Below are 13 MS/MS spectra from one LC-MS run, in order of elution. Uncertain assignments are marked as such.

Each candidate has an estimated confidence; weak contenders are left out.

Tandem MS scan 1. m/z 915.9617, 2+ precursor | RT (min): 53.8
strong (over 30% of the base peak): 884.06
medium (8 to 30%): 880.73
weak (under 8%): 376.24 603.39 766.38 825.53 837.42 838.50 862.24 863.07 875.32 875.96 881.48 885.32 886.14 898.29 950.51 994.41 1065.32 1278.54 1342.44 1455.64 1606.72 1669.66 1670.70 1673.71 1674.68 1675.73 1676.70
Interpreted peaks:
881.48  y7
376.24  b1
766.38  b4
837.42  b5
950.51  b6
838.50  b5 iso1
Proposed peptide: [TMTpro]-AINYALGNEM[Oxidation]VC[Carbamidomethyl]R
ID confidence: fairly confident
PTMs: a TMTpro tag on the N-terminus, oxidation on M10 and carbamidomethylation on C12; From protein: RPE-retinal G protein-coupled receptor (RGR, P47804)

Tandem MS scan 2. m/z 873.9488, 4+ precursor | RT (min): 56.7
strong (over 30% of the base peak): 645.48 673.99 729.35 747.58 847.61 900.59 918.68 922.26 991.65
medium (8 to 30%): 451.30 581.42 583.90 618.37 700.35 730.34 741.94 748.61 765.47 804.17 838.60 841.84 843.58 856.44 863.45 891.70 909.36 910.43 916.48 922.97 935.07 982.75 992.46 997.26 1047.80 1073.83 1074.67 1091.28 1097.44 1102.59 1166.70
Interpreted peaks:
729.35  y7
581.42  y8^2
645.48  y10^2
673.99  y11^2
747.58  y12^2
804.17  y13^2
847.61  y14^2
918.68  y16^2
997.26  y17^2
1047.80  y18^2
1091.28  y19^2
909.36  b6
1097.44  b8
900.59  b15^2
1102.59  b19^2
1166.70  b21^2
922.26  b22^3
935.07  b16-H2O^2
991.65  b17-H2O^2
838.60  y14-H2O^2 or b5
730.34  y7 iso1
910.43  b6 iso1
Proposed peptide: [TMTpro]-EDDSSASTSQSTR[Deamidated]AASIFGGAK[TMTpro]PVDTAAR
ID confidence: fairly confident
PTMs: a TMTpro tag on the N-terminus, citrullination on R13 and a TMTpro tag on K22; From protein: Eukaryotic translation initiation factor 4B (EIF4B, P23588)

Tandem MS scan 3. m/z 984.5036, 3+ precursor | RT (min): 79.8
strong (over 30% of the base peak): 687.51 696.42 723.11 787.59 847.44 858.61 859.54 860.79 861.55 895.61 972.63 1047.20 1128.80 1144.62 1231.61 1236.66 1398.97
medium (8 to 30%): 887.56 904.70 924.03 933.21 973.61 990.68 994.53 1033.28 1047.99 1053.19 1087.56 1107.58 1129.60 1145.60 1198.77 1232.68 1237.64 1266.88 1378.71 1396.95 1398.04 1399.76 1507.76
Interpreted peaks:
696.42  y4
859.54  y5
972.63  y6
1087.56  y7
1144.62  y8
1231.61  y9
1378.71  y10
1507.76  y11
858.61  y13^2
1053.19  y16^2
1266.88  y21^2
847.44  b6
994.53  b7
1107.58  b8
1236.66  b9
687.51  b10^2
723.11  b11^2
787.59  b12^2
904.70  b14^2
933.21  b15^2
990.68  b16^2
1047.20  b17^2
1128.80  b18^2
895.61  b14-H2O^2
924.03  b15-H2O^2
1198.77  b20-H2O^2
973.61  y6 iso1
1145.60  y8 iso1
1232.68  y9 iso1
1237.64  b9 iso1
Proposed peptide: [TMTpro]-DIAAGDFIEHAEFSGN[Deamidated]LYGTSK[TMTpro]
ID confidence: confident
PTMs: a TMTpro tag on the N-terminus, deamidation on N16 and a TMTpro tag on K22; From protein: Guanylate kinase (GUK1, Q16774)

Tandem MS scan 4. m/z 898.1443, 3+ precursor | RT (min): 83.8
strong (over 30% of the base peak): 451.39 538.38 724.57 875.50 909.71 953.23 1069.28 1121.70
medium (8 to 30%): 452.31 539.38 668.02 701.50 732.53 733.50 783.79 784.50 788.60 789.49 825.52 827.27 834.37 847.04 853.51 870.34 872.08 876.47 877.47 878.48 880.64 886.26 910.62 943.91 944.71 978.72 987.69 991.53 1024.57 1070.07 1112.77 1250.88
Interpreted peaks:
538.38  y2
701.50  y3
788.60  y4
875.50  y5
878.48  b5
991.53  b6
668.02  b9^2
724.57  b10^2
909.71  b13^2
953.23  b14^2
987.69  b15-H2O^2
1069.28  b16-H2O^2
539.38  y2 iso1
876.47  y5 iso1
Proposed peptide: [TMTpro]-ELTTEIDNNIEQISSYK[TMTpro]S
ID confidence: fairly confident
PTMs: a TMTpro tag on the N-terminus and a TMTpro tag on K17; From protein: Keratin, type I cytoskeletal 10 (KRT10, P13645)

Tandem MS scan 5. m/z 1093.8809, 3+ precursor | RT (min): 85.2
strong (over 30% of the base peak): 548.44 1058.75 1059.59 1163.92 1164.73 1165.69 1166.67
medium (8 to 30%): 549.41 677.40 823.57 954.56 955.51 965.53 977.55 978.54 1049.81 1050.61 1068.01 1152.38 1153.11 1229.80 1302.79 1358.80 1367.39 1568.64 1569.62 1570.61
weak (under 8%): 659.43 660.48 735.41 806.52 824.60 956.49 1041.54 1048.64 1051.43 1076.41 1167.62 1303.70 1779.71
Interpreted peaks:
548.44  y2
677.40  y3
806.52  y4
977.55  y6
1048.64  y7
1058.75  y17^2
1163.92  y19^2
823.57  b4
954.56  b5
1164.73  b7
1358.80  b9
1152.38  b18^2
659.43  y3-H2O
1050.61  b16-H2O^2
549.41  y2 iso1
824.60  b4 iso1
955.51  b5 iso1
978.54  y6 iso1
1165.69  b7 iso1
Proposed peptide: [TMTpro]-LLEYMPLPPEEAEN[Deamidated]GENAGNEEPK[TMTpro]
ID confidence: leaning
Other possibilities: [TMTpro]-LLEYMPLPPEEAENGEN[Deamidated]AGNEEPK[TMTpro] (doubtful)
From protein: Apoptosis inhibitor 5 (API5, Q9BZZ5)

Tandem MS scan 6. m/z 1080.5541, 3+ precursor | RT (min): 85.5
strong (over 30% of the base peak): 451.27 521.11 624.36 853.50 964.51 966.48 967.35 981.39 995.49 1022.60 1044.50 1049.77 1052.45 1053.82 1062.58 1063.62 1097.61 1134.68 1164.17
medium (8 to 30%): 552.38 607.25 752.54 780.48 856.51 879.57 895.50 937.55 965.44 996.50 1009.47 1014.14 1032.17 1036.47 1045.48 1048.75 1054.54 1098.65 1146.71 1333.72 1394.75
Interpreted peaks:
451.27  y1
552.38  y2
780.48  y4
895.50  y5
1097.61  y7
1053.82  y16^2
607.25  b3
964.51  b6
1063.62  b7
1134.68  b8
1333.72  b10
1022.60  b16^2
1164.17  b19-H2O^2
1009.47  y15-NH3^2 or y15-H2O^2
1098.65  y7 iso1
Proposed peptide: [TMTpro]-TSNPFLVAAQDSETDYVTTDN[Deamidated]LTK[TMTpro]
ID confidence: fairly confident
PTMs: a TMTpro tag on the N-terminus, deamidation on N21 and a TMTpro tag on K24; From protein: Reticulon-4 (RTN4, Q9NQC3)

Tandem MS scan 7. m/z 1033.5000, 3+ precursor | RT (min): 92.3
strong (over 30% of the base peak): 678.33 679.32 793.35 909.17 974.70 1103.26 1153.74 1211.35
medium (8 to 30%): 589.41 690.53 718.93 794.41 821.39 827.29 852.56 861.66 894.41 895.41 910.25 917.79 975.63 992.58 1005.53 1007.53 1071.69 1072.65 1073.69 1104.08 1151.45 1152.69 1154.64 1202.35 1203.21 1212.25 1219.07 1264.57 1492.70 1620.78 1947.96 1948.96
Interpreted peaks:
678.33  y6
793.35  y7
894.41  y8
1151.45  y10
1264.57  y11
589.41  b3
690.53  b10^2
1492.70  b11
1620.78  b12
861.66  b13^2
917.79  b14^2
1947.96  b15
974.70  b15^2
1103.26  b17^2
1153.74  b18^2
1211.35  b19^2
852.56  b13-H2O^2
909.17  b14-H2O^2
1202.35  b19-H2O^2
679.32  y6 iso1
794.41  y7 iso1
895.41  y8 iso1
1948.96  b15 iso1
Proposed peptide: [TMTpro]-GNLGMN[Deamidated]C[Carbamidomethyl]QQALQTLIQETDPGADYR
ID confidence: tentative
Other possibilities: [TMTpro]-GN[Deamidated]LGMNC[Carbamidomethyl]QQALQTLIQETDPGADYR (doubtful)

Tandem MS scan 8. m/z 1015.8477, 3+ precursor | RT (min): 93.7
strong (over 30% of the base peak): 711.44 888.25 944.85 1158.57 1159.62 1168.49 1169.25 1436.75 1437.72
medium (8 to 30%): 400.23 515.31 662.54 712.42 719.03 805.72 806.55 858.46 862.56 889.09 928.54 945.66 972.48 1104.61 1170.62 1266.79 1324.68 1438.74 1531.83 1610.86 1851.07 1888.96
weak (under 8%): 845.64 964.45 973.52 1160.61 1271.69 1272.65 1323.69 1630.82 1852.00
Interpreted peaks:
400.23  y3
515.31  y4
711.44  y6
858.46  y7
972.48  y8
1158.57  y10
1271.69  y11
805.72  y14^2
1852.00  y16
964.45  b5
662.54  b8^2
1436.75  b9
719.03  b9^2
888.25  b12^2
944.85  b13^2
1168.49  b17^2
712.42  y6 iso1
973.52  y8 iso1
1272.65  y11 iso1
1437.72  b9 iso1
Proposed peptide: [TMTpro]-M[Oxidation]YSYVTEELPQLIN[Deamidated]ANFPVDPQR
ID confidence: tentative
Other possibilities: [TMTpro]-M[Oxidation]YSYVTEELPQLINAN[Deamidated]FPVDPQR (doubtful)
From protein: S-formylglutathione hydrolase (ESD, P10768)

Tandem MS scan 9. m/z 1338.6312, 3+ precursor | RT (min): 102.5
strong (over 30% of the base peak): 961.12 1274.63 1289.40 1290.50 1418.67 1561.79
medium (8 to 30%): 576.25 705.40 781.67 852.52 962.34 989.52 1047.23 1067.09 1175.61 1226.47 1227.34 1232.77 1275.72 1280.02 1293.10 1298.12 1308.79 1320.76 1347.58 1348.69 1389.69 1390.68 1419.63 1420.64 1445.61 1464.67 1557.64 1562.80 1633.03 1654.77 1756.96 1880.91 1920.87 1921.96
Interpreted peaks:
1290.50  y11
1347.58  y12
1418.67  y13
1880.91  y17
1047.23  y19^2
1226.47  y22^2
1654.77  y29^2
576.25  b3
705.40  b4
852.52  b5
1175.61  b7
1274.63  b8
1389.69  b9
1561.79  b11
781.67  b11^2
1920.87  b14
961.12  b14^2
1067.09  b16^2
1298.12  b20^2
1232.77  b19-H2O^2
989.52  b6 or y8-H2O
1275.72  b8 iso1
1348.69  y12 iso1
1390.68  b9 iso1
1562.80  b11 iso1
1921.96  b14 iso1
Proposed peptide: [TMTpro]-VGDEFHWVN[Deamidated]GDPFDPDTFTIAGPGEC[Carbamidomethyl]VFVEPTR as its M+1 isotope
ID confidence: fairly confident
PTMs: a TMTpro tag on the N-terminus, deamidation on N9 and carbamidomethylation on C26; From protein: C-type lectin domain family 2 member L (CLEC2L, P0C7M8)

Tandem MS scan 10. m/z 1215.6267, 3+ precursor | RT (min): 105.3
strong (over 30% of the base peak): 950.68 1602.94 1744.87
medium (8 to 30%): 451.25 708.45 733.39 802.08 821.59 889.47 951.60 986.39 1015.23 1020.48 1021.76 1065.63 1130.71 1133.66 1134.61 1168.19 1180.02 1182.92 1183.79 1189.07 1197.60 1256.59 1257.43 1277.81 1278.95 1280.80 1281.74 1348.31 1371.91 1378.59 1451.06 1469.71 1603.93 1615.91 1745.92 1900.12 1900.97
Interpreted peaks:
451.25  y1
708.45  y3
821.59  y4
1277.81  y8
1602.94  y11
802.08  y11^2
1900.12  y14
1015.23  y15^2
1182.92  y18^2
1256.59  y19^2
1378.59  y21^2
733.39  b4
889.47  b6
1020.48  b7
1133.66  b8
1280.80  b9
1615.91  b12
1744.87  b13
986.39  b15^2
1021.76  b16^2
950.68  y5 or y14^2
1134.61  b8 iso1
1281.74  b9 iso1
1603.93  y11 iso1
1745.92  b13 iso1
1900.97  y14 iso1
Proposed peptide: [TMTpro]-DELAGVMIFSTM[Oxidation]EPEAPDLDLVEIEQK[TMTpro] as its M+1 isotope
ID confidence: confident
PTMs: a TMTpro tag on the N-terminus, oxidation on M12 and a TMTpro tag on K27; From protein: Sorting nexin-9 (SNX9, Q9Y5X1)

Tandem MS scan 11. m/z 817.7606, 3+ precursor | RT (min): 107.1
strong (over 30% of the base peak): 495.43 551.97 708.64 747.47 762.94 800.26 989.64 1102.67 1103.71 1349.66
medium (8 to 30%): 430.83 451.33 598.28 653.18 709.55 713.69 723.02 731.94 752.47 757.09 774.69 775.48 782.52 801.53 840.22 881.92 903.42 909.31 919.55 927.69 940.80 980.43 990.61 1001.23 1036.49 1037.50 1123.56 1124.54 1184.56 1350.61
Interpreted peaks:
598.28  y5
840.22  y7
1036.49  y9
1123.56  y10
1349.66  y12
747.47  b4
430.83  b5^2
989.64  b6
495.43  b6^2
1102.67  b7
551.97  b7^2
708.64  b10^2
757.09  b11^2
927.69  b14^2
990.61  b6 iso1
1037.50  y9 iso1
1103.71  b7 iso1
1124.54  y10 iso1
1350.61  y12 iso1
Proposed peptide: [TMTpro]-VTLELELPESPVNQDLGM[Oxidation]F
ID confidence: fairly confident
PTMs: a TMTpro tag on the N-terminus and oxidation on M18; From protein: Seipin (BSCL2, Q96G97)

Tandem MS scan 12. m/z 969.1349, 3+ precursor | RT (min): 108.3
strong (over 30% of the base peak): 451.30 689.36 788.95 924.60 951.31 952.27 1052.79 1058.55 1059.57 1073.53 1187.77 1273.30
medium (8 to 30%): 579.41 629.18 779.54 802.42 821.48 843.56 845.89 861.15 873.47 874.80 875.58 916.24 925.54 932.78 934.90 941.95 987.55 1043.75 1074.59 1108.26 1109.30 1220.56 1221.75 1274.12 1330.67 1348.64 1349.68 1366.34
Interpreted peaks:
689.36  y6
802.42  y7
873.47  y8
987.55  y9
1058.55  y10
579.41  y11^2
779.54  y15^2
843.56  y16^2
1073.53  b6
1220.56  b7
1348.64  b8
788.95  b10^2
874.80  b12^2
924.60  b13^2
1052.79  b16^2
1109.30  b17^2
1273.30  b20^2
1366.34  b22^2
1043.75  b16-H2O^2
1330.67  b8-H2O or b21^2
1059.57  y10 iso1
1074.59  b6 iso1
1221.75  b7 iso1
1349.68  b8 iso1
Proposed peptide: [TMTpro]-IYDDDFFQN[Deamidated]LDGVANALDNVDAR
ID confidence: leaning
Other possibilities: [TMTpro]-IYDDDFFQ[Deamidated]NLDGVANALDNVDAR (doubtful)

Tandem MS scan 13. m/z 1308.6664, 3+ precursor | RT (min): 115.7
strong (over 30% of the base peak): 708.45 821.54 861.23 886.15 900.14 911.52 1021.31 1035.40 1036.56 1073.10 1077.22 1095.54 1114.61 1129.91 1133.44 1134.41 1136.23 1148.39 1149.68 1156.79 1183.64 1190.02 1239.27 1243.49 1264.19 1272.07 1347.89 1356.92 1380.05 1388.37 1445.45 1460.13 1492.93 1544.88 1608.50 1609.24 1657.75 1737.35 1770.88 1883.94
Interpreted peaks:
708.45  y3
821.54  y4
1077.22  y16^2
1133.44  y17^2
1190.02  y18^2
1114.61  b8
1657.75  b13
1770.88  b14
1883.94  b15
1388.37  b23^2
1608.50  b27^2
Proposed peptide: [TMTpro]-FSC[Carbamidomethyl]GASVTGEDEIIIQGDFTDDIIDVIQEK[TMTpro] as its M+1 isotope
ID confidence: fairly confident
PTMs: a TMTpro tag on the N-terminus, carbamidomethylation on C3 and a TMTpro tag on K30; From protein: Density-regulated protein (DENR, O43583)

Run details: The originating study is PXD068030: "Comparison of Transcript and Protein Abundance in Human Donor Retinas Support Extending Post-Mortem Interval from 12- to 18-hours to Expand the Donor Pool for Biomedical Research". The sample was sourced from Homo sapiens. Sample details: material: retina (macular punch inferior to fovea); mixed in multiplex: post-mortem interval 12 h and 18 h, 7 donors; fraction: high pH fraction 23% acetonitrile. Proteolytic enzyme: trypsin. The measurements used Orbitrap Eclipse as the mass spectrometer and CID for fragmentation. Fragment masses are of low resolution, good to about 0.5 m/z.